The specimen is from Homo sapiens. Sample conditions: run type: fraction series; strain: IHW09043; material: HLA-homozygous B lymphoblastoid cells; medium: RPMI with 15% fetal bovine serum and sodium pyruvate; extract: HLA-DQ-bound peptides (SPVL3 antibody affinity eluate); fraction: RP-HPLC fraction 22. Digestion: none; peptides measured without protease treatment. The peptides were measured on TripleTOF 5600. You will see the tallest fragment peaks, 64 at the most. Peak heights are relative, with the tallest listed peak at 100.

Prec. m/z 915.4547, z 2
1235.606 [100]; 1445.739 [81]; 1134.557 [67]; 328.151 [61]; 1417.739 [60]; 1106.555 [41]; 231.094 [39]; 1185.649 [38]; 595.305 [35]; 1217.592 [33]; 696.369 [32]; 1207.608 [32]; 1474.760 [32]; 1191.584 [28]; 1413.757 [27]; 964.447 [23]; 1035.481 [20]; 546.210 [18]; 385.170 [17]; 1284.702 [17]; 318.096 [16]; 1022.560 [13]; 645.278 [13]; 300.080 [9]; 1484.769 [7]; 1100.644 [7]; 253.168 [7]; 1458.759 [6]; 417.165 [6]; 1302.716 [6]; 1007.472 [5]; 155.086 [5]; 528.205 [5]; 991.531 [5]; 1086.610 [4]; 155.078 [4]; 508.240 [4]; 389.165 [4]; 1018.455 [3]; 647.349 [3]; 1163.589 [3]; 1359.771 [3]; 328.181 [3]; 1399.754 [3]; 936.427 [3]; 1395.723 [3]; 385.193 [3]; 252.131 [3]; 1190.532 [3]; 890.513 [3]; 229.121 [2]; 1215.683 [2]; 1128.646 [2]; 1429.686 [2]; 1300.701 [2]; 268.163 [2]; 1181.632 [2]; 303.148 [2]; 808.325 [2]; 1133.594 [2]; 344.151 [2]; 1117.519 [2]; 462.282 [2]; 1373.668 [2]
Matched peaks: 231.09 is y2 | 328.15 is y3 | 385.17 is y4 | 595.31 is y6 | 696.37 is y7 | 1022.56 is y10 | 1185.65 is y11 | 1284.70 is y12 | 1413.76 is y13 | 318.10 is b3 | 417.17 is b4 | 546.21 is b5 | 645.28 is b6 | 808.33 is b7 | 964.45 is b8 | 1035.48 is b9 | 1134.56 is b10 | 1235.61 is b11 | 1445.74 is b13 | 1395.72 is y13-H2O | 300.08 is b3-H2O | 528.21 is b5-H2O | 1018.46 is b9-NH3 | 1117.52 is b10-NH3 | 1217.59 is b11-H2O | 1484.77 is b14-H2O | 1106.56 is a10 | 1207.61 is a11 | 1417.74 is a13 | 229.12 is int(VE) | 344.15 is int(DVE)
Candidates, best first:
  DSDVEVYRAVTPLGPPD: almost certain, 99%
Modified residues: none
Calculated monoisotopic mass: 1828.8843 Da
Mass error: +5.8 ppm
Intensity explained: 83%
Bonds covered: 12 of 16
Protein match: HLA class II histocompatibility antigen, DQ beta 1 chain (HLA-DQB1, P01920)
Taxon: Homo sapiens
Order not fixed by the main ion series: D1-D3, P12-L13, P16-D17